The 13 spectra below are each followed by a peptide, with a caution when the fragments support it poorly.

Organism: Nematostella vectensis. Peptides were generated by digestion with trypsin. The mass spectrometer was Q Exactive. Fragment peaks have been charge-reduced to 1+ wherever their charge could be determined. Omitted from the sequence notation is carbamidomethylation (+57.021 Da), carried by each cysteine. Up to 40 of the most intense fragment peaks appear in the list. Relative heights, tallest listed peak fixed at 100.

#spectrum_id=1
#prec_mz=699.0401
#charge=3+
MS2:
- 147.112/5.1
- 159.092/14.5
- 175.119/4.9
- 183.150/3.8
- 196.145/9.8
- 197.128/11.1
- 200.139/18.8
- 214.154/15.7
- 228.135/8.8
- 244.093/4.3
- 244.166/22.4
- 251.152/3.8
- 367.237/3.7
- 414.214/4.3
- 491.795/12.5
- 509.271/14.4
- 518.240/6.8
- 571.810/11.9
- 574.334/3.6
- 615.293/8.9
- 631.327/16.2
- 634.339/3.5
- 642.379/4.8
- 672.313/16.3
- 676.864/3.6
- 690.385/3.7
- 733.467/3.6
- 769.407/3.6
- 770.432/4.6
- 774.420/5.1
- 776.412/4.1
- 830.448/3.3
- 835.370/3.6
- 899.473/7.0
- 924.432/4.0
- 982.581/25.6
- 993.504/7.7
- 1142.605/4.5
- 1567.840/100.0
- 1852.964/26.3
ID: QIGIDPPRGVLLYGPPGCGK selected as M+1 (0.60) or Q(deam)IGIDPPRGVLLYGPPGCGK (0.30)
Either deamidation, or the instrument picked a heavier isotope.
Ion assignments for the first candidate: 147.11 -> y1, 214.15 -> a2, 509.27 -> b5-H2O, 518.24 -> y5, 615.29 -> y6, 672.31 -> y7, 835.37 -> y8, 1567.84 -> y15, 1852.96 -> y18

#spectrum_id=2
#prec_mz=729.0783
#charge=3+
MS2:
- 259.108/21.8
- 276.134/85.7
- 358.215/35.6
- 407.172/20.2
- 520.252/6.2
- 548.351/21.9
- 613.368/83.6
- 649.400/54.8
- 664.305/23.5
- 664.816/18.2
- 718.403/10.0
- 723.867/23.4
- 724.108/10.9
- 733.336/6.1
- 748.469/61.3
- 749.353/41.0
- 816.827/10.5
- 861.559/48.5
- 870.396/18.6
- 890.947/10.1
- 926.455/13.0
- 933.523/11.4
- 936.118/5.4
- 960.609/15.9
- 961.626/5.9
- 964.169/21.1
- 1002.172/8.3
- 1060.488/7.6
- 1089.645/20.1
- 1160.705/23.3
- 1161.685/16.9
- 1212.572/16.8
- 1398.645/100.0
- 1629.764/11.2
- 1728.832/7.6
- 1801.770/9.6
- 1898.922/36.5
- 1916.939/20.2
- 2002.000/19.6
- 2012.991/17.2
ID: VKTLHPAVHGGILARVSEGDK selected as M+1 (0.35) or RNSILLLTSEGIIRDSLER (0.10)
The fragments do not clearly separate these candidates.
Ion assignments for the first candidate: 933.52 -> b18++

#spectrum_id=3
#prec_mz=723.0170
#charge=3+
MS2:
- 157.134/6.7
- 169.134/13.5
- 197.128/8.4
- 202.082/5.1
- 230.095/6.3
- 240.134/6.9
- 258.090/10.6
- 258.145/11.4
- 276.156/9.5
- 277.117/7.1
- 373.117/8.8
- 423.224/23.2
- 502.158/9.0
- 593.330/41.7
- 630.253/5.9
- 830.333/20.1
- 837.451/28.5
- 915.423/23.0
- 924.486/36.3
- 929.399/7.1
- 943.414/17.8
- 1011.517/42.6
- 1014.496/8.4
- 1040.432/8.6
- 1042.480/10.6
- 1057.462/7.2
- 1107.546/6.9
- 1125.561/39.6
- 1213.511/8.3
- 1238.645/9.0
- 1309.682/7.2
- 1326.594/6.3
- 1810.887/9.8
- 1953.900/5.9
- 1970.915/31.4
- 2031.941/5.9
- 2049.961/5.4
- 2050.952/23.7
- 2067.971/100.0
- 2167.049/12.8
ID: VPCDEKEALNSSLMGLFEK (0.75)
Ion assignments: 169.13 -> a2, 197.13 -> b2, 202.08 -> internal NS, 230.10 -> internal PC-CO, 258.09 -> internal PC, 258.15 -> y2-H2O, 276.16 -> y2, 277.12 -> internal FE, 373.12 -> internal PCD, 423.22 -> y3, 502.16 -> internal PCDE, 593.33 -> y5, 630.25 -> internal PCDEK, 837.45 -> y7, 924.49 -> y8, 929.40 -> b8, 1011.52 -> y9, 1014.50 -> a9, 1042.48 -> b9, 1107.55 -> y10-H2O, 1125.56 -> y10, 1238.65 -> y11, 1309.68 -> y12, 1810.89 -> y16, 1953.90 -> y17-NH3, 1970.92 -> y17, 2049.96 -> y18-H2O, 2050.95 -> y18-NH3, 2067.97 -> y18, 2167.05 -> precursor

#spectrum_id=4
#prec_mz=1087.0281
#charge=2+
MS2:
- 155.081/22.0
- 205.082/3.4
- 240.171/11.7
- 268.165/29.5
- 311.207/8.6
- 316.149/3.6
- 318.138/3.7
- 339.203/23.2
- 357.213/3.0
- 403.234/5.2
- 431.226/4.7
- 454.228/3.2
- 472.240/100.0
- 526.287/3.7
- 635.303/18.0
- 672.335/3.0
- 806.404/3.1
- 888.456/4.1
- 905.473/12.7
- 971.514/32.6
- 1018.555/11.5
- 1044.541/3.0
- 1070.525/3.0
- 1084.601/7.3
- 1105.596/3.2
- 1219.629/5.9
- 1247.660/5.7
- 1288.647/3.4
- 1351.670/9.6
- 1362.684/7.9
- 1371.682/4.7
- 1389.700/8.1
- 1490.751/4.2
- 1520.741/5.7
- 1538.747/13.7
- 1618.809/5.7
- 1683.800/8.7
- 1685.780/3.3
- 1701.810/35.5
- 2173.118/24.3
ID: KDLYANTVLSGGSTMYPGIAD (0.90)
Mass error: +0.4 ppm
Bond coverage: 9 of 20
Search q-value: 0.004
Ion assignments: 155.08 -> internal PG, 205.08 -> y2, 268.17 -> internal PGI, 339.20 -> b3-H2O, 357.21 -> b3, 431.23 -> internal YPGI, 454.23 -> y5-H2O, 472.24 -> y5, 635.30 -> y6, 806.40 -> b7, 905.47 -> b8, 1018.56 -> b9, 1105.60 -> b10, 1219.63 -> b12, 1288.65 -> b13-H2O, 1389.70 -> b14-H2O, 1520.74 -> b15-H2O, 1538.75 -> b15, 1683.80 -> b16-H2O, 1701.81 -> b16

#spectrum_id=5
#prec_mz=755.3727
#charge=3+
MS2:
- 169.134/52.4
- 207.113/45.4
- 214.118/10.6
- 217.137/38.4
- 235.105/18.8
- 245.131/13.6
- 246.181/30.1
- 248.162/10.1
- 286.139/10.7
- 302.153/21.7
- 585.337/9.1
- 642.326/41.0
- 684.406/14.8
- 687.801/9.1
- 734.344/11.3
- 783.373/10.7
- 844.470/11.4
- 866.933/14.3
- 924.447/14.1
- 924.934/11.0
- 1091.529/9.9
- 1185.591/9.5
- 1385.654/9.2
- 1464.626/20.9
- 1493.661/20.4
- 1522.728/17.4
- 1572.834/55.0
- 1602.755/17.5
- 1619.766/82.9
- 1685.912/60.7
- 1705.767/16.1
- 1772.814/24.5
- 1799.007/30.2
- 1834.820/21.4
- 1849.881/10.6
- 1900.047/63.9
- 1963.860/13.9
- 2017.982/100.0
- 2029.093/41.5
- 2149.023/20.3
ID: LMGLDLPHGGHLTHGFMSDVK selected as M+2 (0.90)
Bond coverage: 10 of 20
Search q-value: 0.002
Ion assignments: 217.14 -> a2, 245.13 -> b2, 246.18 -> y2, 286.14 -> internal GLD, 302.15 -> b3, 783.37 -> y7, 866.93 -> y16++, 924.45 -> y17++, 1385.65 -> y13, 1522.73 -> y14, 1602.76 -> y15-NH3, 1619.77 -> y15, 2017.98 -> y19, 2149.02 -> y20

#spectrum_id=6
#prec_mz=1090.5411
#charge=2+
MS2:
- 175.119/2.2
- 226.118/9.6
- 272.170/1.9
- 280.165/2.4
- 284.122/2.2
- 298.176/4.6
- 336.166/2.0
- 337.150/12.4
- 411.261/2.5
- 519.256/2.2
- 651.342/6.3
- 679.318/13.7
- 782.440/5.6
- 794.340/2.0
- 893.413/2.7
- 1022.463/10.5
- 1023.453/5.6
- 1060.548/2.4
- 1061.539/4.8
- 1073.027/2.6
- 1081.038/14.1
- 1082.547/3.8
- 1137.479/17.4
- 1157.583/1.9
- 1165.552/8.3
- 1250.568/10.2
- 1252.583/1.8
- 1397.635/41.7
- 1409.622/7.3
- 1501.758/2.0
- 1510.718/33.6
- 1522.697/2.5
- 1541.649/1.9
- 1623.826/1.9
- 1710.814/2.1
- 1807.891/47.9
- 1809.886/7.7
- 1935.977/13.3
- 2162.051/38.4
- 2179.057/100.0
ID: ENKPSIIFIDEVDSLCGSR selected as M+1 (0.99)
Bond coverage: 12 of 18
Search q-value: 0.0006
Ion assignments: 175.12 -> y1, 280.17 -> internal PSI-H2O, 298.18 -> internal PSI, 411.26 -> internal PSII, 651.34 -> b6-H2O, 679.32 -> y6, 782.44 -> b7, 794.34 -> y7, 893.41 -> y8, 1022.46 -> y9, 1081.04 -> precursor-H2O++, 1137.48 -> y10, 1250.57 -> y11, 1397.64 -> y12, 1510.72 -> y13, 1710.81 -> y15, 1807.89 -> y16, 1935.98 -> y17, 2179.06 -> precursor

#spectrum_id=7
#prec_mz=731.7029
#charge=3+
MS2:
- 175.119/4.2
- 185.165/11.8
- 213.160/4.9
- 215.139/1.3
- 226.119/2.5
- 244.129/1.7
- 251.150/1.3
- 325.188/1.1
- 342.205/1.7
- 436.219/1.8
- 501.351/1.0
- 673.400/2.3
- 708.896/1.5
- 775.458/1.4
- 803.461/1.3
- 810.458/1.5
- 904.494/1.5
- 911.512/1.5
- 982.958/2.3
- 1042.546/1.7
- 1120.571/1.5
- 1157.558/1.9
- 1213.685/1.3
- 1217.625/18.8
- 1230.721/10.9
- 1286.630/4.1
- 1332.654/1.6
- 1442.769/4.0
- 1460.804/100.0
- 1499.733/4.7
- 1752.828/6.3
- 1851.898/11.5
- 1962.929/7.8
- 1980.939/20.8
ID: VIEVN(-nh3)GVNVEDMTHGDVVKR (0.60) or VIEVNGVN(-nh3)VEDMTHGDVVKR (0.10)
Same sequence; the site is what is uncertain.
Ion assignments for the first candidate: 175.12 -> y1, 185.17 -> a2, 213.16 -> b2, 342.21 -> b3, 501.35 -> y4, 673.40 -> y6, 810.46 -> y7, 911.51 -> y8, 1042.55 -> y9, 1157.56 -> y10, 1286.63 -> y11, 1499.73 -> y13, 1752.83 -> y16, 1851.90 -> y17, 1962.93 -> y18-H2O, 1980.94 -> y18

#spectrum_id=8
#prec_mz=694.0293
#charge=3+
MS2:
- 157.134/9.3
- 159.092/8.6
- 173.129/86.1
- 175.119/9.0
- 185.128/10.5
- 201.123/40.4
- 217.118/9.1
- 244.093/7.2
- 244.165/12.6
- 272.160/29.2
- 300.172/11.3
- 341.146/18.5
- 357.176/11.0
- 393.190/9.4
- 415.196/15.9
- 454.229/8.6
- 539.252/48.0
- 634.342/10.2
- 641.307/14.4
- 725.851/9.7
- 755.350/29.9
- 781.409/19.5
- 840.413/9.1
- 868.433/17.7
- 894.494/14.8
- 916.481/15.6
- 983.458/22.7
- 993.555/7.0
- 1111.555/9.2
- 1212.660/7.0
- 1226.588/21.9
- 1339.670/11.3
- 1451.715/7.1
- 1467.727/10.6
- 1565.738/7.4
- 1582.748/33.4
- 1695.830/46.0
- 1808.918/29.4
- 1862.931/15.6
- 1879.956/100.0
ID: SIALLDQLDKDINTFSMR (0.99)
Mass error: -0.5 ppm
Bond coverage: 14 of 17
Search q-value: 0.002
Ion assignments: 157.13 -> internal IA-CO, 173.13 -> a2, 175.12 -> y1, 185.13 -> internal IA, 201.12 -> b2, 244.09 -> internal DQ, 244.17 -> a3, 272.16 -> b3, 357.18 -> internal LDQ, 393.19 -> y3, 641.31 -> y5, 725.85 -> y12-NH3++, 755.35 -> y6, 868.43 -> y7, 983.46 -> y8, 1111.56 -> y9, 1226.59 -> y10, 1339.67 -> y11, 1467.73 -> y12, 1565.74 -> y13-NH3, 1582.75 -> y13, 1695.83 -> y14, 1808.92 -> y15, 1862.93 -> y16-NH3, 1879.96 -> y16

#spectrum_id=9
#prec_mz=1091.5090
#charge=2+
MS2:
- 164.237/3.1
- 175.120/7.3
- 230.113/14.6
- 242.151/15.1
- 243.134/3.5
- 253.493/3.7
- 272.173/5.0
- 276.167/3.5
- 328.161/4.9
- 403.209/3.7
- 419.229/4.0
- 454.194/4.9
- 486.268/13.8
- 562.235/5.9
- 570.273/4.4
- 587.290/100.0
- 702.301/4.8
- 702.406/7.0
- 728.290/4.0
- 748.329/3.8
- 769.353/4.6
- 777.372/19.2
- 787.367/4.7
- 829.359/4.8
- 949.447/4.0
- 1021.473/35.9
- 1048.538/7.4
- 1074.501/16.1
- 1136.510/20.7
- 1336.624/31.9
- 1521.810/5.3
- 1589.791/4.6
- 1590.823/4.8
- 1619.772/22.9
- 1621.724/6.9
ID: VTSNCPSVTVDGYVDPSGGNR selected as M+1 (0.90)
Bond coverage: 7 of 20
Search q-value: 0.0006
Ion assignments: 175.12 -> y1, 403.21 -> y4, 562.24 -> b5, 570.27 -> y6-NH3, 587.29 -> y6, 1021.47 -> y10, 1136.51 -> y11, 1336.62 -> y13, 1619.77 -> y16

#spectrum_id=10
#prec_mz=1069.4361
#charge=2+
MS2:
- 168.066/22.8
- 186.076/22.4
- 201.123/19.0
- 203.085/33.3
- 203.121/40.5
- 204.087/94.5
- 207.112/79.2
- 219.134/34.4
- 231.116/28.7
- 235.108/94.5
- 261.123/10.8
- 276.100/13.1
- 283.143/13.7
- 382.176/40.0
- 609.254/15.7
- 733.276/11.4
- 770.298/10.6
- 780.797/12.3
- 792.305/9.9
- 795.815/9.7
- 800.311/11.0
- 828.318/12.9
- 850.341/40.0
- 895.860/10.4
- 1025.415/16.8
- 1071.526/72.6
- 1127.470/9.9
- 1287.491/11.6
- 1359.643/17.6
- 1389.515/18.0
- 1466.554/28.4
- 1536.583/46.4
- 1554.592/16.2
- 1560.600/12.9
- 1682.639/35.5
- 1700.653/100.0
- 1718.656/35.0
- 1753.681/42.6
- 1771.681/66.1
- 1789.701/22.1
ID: AYFSCTSAHTCTGDGTAMVT (0.60)
Ion assignments: 201.12 -> y2-H2O, 207.11 -> a2, 219.13 -> y2, 235.11 -> b2, 382.18 -> b3, 850.34 -> b16-H2O++, 1025.42 -> b9

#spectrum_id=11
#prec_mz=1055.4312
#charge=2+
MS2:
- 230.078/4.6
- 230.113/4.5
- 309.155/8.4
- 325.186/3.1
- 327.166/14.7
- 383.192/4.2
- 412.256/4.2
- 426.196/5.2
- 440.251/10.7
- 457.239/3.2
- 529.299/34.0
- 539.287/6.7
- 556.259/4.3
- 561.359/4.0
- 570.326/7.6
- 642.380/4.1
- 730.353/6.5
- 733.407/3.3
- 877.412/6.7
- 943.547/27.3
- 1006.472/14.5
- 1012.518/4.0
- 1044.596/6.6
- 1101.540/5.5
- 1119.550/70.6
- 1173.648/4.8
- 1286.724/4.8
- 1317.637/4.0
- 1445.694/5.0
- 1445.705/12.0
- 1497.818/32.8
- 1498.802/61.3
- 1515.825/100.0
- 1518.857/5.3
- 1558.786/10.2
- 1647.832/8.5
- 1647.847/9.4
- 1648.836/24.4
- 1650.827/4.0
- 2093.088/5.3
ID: DNLTLWTSEQDQEGQDDD selected as M+1 (0.35)
Ion assignments: 230.08 -> b2, 426.20 -> b4-H2O, 539.29 -> b5-H2O

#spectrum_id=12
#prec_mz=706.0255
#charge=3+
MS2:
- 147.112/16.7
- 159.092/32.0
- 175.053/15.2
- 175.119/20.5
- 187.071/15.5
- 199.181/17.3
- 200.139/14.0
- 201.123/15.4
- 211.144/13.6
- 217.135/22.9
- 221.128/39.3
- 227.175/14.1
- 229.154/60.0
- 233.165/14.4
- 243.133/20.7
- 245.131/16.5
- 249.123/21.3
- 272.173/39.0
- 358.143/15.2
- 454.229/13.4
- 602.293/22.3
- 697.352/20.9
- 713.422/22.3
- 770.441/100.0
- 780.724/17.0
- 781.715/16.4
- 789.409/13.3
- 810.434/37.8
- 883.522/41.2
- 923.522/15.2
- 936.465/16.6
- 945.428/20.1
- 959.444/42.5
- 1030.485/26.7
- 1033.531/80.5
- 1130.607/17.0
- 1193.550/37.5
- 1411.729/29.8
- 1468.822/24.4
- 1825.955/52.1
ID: DLKPENLLYANEREDSPL (0.90)
Mass error: +3.0 ppm
Bond coverage: 6 of 17
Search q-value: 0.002
Ion assignments: 201.12 -> a2, 211.14 -> y2-H2O, 229.15 -> y2, 454.23 -> internal PENL, 697.35 -> b6, 810.43 -> b7, 923.52 -> b8, 959.44 -> y8, 1030.49 -> y9, 1193.55 -> y10

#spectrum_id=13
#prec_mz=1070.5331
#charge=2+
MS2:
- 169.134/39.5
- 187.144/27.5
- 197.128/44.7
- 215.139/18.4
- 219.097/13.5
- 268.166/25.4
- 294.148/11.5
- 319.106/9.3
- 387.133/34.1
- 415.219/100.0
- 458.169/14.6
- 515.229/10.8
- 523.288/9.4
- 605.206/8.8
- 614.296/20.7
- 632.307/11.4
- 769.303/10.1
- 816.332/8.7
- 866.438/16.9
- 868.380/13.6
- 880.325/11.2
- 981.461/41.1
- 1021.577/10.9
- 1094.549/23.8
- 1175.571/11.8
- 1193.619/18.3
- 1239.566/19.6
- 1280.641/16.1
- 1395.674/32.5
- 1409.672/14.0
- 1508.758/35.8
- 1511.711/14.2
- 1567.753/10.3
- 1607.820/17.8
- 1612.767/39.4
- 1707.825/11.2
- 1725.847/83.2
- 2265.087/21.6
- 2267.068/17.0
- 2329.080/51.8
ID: TLTGCVIDSGDGVTHVIPVAE (0.99)
Mass error: -0.1 ppm
Bond coverage: 9 of 20
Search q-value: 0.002
Ion assignments: 187.14 -> a2, 197.13 -> b2-H2O, 215.14 -> b2, 219.10 -> y2, 268.17 -> internal PVA, 319.11 -> internal TGC, 415.22 -> y4, 515.23 -> b5-H2O, 614.30 -> b6-H2O, 632.31 -> b6, 1193.62 -> y12, 1280.64 -> y13, 1395.67 -> y14, 1508.76 -> y15, 1607.82 -> y16, 1612.77 -> b16, 1707.83 -> b17-H2O, 1725.85 -> b17